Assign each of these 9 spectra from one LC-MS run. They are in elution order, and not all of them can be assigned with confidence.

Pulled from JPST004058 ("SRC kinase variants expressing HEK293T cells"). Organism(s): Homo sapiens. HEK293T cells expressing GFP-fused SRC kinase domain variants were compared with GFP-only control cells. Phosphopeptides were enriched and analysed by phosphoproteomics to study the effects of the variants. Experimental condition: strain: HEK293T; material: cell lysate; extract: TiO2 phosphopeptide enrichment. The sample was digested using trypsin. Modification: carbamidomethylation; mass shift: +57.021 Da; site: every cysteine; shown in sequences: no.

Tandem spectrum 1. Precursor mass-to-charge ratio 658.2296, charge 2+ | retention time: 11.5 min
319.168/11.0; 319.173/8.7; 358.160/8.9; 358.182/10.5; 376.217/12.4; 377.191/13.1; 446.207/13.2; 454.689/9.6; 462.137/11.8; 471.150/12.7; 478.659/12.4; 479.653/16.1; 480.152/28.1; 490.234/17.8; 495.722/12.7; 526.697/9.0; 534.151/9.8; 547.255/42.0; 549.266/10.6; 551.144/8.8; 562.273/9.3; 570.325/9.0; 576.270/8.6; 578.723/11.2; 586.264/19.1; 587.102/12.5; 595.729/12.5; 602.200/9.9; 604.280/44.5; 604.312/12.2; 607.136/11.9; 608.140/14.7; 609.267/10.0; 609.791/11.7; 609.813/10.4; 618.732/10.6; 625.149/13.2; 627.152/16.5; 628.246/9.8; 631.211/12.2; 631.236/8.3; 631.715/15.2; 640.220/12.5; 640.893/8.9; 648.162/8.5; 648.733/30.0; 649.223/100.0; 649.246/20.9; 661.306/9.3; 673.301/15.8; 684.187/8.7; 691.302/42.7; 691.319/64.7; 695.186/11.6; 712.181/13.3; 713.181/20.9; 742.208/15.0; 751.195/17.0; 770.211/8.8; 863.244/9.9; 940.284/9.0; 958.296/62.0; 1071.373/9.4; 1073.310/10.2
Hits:
1. RGFEGS[+79.9663]CS[+79.9663]QK - 90%
Marked peaks:
mz,ion
649.223,precursor-H2O²⁺
547.255,b5
490.234,b4
751.195,y5-H2O
602.200,y4
1071.373,b9-H3PO4

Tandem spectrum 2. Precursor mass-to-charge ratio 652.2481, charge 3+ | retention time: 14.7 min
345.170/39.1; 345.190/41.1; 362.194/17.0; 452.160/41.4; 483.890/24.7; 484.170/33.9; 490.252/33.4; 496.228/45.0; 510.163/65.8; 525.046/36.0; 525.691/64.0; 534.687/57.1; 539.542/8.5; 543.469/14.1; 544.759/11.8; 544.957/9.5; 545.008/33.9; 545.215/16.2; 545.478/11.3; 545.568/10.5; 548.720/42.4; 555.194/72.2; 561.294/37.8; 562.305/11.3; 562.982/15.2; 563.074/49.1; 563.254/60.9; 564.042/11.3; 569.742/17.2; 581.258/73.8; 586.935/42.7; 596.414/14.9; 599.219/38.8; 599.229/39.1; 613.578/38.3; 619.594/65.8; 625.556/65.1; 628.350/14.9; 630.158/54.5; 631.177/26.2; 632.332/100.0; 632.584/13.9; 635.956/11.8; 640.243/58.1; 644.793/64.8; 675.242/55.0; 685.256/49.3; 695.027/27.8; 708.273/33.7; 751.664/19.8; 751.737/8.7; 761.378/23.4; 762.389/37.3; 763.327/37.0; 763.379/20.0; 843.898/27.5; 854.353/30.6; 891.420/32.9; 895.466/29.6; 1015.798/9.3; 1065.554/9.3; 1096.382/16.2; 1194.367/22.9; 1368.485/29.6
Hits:
1. SKGDS[+79.9663]DIS[+79.9663]DEEAAQQSK - 45%
2. S[+79.9663]KGDSDIS[+79.9663]DEEAAQQSK - 25%
3. S[+79.9663]KGDS[+79.9663]DISDEEAAQQSK - 15%
Too few site-determining ions to place the modification firmly.
Marked peaks, assuming the first:
mz,ion
632.332,y6
619.594,precursor-H3PO4³⁺
345.170,y3-NH3
561.294,y5
484.170,b9-H3PO4²⁺
490.252,y4
761.378,y7
1194.367,b10
362.194,y3
1096.382,b10-H3PO4

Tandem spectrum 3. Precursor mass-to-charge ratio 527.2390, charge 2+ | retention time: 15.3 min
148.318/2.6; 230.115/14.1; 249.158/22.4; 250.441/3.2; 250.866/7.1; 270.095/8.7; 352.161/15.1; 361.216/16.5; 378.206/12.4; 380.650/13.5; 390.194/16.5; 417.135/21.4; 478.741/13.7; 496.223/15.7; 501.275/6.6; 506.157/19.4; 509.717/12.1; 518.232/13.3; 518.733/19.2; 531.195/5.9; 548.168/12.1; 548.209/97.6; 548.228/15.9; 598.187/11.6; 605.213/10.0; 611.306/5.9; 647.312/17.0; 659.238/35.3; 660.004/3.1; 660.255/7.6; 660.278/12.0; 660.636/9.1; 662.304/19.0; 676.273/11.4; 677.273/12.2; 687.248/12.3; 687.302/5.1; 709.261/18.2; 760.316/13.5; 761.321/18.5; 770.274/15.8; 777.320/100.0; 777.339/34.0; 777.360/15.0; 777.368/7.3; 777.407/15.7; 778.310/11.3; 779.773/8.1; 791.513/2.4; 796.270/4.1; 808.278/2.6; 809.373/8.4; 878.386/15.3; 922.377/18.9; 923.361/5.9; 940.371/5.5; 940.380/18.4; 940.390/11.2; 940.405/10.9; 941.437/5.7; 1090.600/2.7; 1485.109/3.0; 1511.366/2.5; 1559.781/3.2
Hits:
1. LYTQSAY[+79.9663]K - 98%
Marked peaks:
mz,ion
777.320,y6
548.209,y4
659.238,y5-NH3
249.158,a2
518.733,precursor-NH3²⁺
922.377,y7-H2O
940.380,y7
647.312,b6-NH3
230.115,int(TQ)
380.650,y6-NH3²⁺
518.232,precursor-H2O²⁺
378.206,b3
676.273,y5
531.195,y4-NH3
923.361,y7-NH3

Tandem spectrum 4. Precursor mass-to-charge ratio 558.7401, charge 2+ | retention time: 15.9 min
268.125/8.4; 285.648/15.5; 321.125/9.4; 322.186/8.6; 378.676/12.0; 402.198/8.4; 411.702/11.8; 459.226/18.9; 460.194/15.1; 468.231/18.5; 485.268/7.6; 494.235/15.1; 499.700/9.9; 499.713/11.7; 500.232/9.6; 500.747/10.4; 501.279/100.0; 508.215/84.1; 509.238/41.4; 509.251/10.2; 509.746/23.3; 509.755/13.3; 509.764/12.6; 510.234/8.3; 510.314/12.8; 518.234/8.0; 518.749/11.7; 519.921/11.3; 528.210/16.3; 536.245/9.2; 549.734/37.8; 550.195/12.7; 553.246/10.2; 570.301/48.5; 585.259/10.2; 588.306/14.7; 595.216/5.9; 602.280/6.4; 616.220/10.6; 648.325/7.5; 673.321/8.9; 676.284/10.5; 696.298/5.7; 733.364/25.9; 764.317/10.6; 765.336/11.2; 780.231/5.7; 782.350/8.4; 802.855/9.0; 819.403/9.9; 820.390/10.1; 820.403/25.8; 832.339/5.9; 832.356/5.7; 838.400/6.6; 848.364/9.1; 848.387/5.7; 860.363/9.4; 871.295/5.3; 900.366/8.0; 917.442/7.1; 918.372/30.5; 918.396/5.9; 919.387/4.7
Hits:
1. TPSYS[+79.9663]PTQR - 90%
2. TPS[+79.9663]YSPTQR - 5%
Too few site-determining ions to place the modification firmly.
Marked peaks, assuming the first:
mz,ion
501.279,y4
508.215,y8²⁺
570.301,y5-H3PO4
549.734,precursor-H2O²⁺
918.372,y7
733.364,y6-H3PO4
459.226,y8-H3PO4²⁺
285.648,y5-H3PO4²⁺
509.755,precursor-H3PO4²⁺
820.390,y7-H3PO4
499.700,y8-NH3²⁺
268.125,b3-H2O
518.234,b5-H3PO4
900.366,y7-H2O
917.442,y8-H3PO4

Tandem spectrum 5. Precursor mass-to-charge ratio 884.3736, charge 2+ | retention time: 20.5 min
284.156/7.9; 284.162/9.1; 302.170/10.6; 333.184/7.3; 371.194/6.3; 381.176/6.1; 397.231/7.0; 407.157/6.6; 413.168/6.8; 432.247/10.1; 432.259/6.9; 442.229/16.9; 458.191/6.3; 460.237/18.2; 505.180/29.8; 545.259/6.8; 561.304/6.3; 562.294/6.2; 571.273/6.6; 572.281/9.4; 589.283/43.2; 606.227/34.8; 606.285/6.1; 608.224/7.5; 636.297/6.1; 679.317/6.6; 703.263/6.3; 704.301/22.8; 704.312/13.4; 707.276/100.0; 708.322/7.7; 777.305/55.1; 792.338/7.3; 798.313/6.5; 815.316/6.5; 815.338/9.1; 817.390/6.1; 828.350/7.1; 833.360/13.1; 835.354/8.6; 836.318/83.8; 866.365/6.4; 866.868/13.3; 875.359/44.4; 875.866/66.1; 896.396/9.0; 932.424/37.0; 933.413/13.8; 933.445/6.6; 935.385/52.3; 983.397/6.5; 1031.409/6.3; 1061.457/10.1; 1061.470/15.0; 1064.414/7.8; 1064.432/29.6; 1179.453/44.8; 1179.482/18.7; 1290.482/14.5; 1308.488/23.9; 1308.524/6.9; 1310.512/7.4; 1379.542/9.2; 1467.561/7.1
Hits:
1. LTSSAEDEVETTY[+79.9663]SR - 99%
Marked peaks:
mz,ion
707.276,y5
836.318,y6
875.866,precursor-NH3²⁺
777.305,y13²⁺
935.385,y7
1179.453,y9
875.359,precursor-H2O²⁺
589.283,b6
932.424,b9
606.227,y4
505.180,y3
1064.432,y8
1308.488,y10
460.237,b5
442.229,b5-H2O
1061.470,b10
1290.482,y10-H2O
704.312,b7
833.360,b8
302.170,b3
432.247,a5
1379.542,y11
815.338,b8-H2O
284.162,b3-H2O
571.273,b6-H2O
371.194,b4-H2O

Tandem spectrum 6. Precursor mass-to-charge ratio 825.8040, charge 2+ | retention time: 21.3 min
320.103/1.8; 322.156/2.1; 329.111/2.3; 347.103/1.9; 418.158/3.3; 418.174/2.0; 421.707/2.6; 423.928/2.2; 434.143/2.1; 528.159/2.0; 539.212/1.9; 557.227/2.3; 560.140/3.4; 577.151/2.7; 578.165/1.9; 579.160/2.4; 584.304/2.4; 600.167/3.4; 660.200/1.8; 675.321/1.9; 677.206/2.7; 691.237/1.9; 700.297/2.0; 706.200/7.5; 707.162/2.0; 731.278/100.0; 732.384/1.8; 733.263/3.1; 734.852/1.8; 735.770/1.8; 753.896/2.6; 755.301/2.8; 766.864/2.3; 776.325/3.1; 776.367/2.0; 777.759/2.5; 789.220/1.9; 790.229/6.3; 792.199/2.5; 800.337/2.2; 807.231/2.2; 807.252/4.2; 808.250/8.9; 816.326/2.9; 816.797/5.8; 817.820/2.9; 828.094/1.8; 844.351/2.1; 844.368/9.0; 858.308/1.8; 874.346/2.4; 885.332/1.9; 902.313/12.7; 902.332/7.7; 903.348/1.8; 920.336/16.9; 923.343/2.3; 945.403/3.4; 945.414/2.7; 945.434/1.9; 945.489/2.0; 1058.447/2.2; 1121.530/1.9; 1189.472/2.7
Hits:
1. CGEDDETIPSEY[+79.9663]R - 95%
Marked peaks:
mz,ion
731.278,y5
920.336,b8
902.313,b8-H2O
844.368,y6
706.200,b6
816.797,precursor-H2O²⁺
807.252,b7
945.403,y7
577.151,b5
1189.472,y9
347.103,b3

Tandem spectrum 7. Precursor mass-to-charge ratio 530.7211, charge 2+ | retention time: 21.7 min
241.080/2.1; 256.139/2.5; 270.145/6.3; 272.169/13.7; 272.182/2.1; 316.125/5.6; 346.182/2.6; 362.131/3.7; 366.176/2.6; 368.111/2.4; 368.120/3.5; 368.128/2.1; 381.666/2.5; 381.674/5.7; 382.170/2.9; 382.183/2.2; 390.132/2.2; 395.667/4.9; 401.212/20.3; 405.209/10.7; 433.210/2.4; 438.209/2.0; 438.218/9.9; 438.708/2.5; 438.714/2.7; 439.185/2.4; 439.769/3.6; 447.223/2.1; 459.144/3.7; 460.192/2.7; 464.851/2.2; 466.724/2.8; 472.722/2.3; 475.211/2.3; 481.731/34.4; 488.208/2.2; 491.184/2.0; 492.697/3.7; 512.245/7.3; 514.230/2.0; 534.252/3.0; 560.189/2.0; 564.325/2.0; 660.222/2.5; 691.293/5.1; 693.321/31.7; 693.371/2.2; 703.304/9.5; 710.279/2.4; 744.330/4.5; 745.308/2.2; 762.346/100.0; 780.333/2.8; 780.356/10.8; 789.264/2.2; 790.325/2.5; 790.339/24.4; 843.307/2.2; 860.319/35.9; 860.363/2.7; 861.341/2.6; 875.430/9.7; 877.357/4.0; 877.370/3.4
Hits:
1. SLS[+79.9663]YEEPR - 99%
Marked peaks:
mz,ion
762.346,y6-H3PO4
860.319,y6
481.731,precursor-H3PO4²⁺
693.321,y5
401.212,y3
272.169,y2
438.218,y7-H3PO4²⁺
875.430,y7-H3PO4
512.245,y4-H2O
270.145,b3-H3PO4
381.674,y6-H3PO4²⁺
691.293,b6-H3PO4
368.120,b3
660.222,b5
433.210,b4-H3PO4
789.264,b6

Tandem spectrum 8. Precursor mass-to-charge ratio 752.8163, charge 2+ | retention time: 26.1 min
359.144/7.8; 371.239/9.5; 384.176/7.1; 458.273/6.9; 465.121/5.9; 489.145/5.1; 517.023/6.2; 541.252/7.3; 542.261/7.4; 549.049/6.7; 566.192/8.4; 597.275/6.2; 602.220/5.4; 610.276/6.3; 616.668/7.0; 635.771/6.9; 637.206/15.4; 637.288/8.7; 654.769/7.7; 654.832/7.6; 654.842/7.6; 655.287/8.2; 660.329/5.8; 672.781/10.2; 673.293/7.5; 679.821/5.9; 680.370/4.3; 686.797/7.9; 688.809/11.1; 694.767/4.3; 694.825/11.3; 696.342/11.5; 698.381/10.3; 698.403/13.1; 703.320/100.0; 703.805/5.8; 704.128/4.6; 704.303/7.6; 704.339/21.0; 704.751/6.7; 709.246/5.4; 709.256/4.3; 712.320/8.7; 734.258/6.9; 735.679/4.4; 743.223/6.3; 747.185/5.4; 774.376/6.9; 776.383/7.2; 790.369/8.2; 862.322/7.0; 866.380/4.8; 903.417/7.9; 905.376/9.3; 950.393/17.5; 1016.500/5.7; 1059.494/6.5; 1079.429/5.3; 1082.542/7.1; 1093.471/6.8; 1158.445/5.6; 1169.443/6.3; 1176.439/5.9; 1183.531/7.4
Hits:
1. FSSS[+79.9663]IENSDSPVR - 45%
2. FSS[+79.9663]SIENSDSPVR - 30%
3. FS[+79.9663]SSIENSDSPVR - 15%
Too few site-determining ions to place the modification firmly.
Marked peaks, assuming the first:
mz,ion
371.239,y3
903.417,y8
458.273,y4
774.376,y7
635.771,y11²⁺
660.329,y6
1016.500,y9
602.220,b5
489.145,b4

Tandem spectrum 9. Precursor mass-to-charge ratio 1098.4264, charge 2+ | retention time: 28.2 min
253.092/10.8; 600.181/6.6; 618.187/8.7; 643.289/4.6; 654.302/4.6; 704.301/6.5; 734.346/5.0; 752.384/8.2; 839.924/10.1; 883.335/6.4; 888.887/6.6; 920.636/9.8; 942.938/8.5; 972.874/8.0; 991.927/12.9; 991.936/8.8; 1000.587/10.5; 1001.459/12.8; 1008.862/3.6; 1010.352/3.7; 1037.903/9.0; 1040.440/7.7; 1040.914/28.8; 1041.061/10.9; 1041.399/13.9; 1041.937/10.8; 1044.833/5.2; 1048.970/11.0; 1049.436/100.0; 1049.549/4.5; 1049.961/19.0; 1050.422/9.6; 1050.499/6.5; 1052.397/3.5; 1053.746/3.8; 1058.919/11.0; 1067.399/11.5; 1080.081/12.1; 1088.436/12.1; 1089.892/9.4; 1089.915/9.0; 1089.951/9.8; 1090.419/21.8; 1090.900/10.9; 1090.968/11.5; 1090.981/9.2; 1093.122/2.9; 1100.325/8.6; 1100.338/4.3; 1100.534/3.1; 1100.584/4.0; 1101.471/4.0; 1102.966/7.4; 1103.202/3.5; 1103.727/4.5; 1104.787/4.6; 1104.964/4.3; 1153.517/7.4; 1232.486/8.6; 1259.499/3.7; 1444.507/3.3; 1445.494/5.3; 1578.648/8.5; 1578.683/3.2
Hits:
1. DHS[+79.9663]PTPSVFNS[+79.9663]DEERYR - 45%
2. DHS[+79.9663]PTPSVFNSDEERY[+79.9663]R - 30%
3. DHS[+79.9663]PTPS[+79.9663]VFNSDEERYR - 5%
Too few site-determining ions to place the modification firmly.
Marked peaks, assuming the first:
mz,ion
1049.436,precursor-H3PO4²⁺
1040.914,y16²⁺
1090.419,precursor-NH3²⁺ isotope
991.927,y16-H3PO4²⁺
253.092,b2
1089.915,precursor-NH3²⁺
618.187,b5
1578.648,y12
600.181,b5-H2O
888.887,y14²⁺
704.301,b7-H3PO4
883.335,b8-H2O
734.346,y5-H2O
1444.507,b12